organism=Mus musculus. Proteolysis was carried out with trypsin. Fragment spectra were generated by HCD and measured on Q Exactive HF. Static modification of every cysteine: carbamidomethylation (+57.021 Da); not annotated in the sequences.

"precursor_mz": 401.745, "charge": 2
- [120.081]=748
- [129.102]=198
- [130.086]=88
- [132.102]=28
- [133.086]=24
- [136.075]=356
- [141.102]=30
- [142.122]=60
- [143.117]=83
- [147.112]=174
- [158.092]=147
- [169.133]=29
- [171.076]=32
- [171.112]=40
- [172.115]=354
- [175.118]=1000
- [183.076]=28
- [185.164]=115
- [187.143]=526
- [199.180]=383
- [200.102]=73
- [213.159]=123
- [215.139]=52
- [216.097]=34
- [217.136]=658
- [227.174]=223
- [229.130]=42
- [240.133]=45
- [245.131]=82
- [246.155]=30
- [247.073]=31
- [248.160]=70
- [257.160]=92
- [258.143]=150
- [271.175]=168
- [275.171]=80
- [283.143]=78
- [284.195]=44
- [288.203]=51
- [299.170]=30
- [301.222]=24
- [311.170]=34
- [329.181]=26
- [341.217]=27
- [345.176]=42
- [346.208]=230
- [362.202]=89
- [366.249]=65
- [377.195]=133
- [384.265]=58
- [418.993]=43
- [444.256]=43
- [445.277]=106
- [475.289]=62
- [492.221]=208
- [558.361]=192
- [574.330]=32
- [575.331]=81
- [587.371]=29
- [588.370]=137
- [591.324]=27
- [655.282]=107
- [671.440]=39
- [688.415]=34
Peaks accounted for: 129.102 is y(1)-H2O, 130.086 is y(1)-NH3, 147.112 is y(1), 217.136 is a(2), 245.131 is b(2), 257.160 is y(2)-H2O, 258.143 is y(2)-NH3, 275.171 is y(2), 284.195 is internal-LVA, 299.170 is internal-VAQ, 329.181 is y(3)-NH3, 346.208 is y(3), 445.277 is y(4), 558.361 is y(5), 671.440 is y(6)
ID: MILVAQK (prob. 0.99)
Monoisotopic mass: 801.4782 Da
Intensity explained: 26%
Bonds covered: 6 of 6
Species: Mus musculus
Observed mass: 801.475 Da
Order taken from the database: none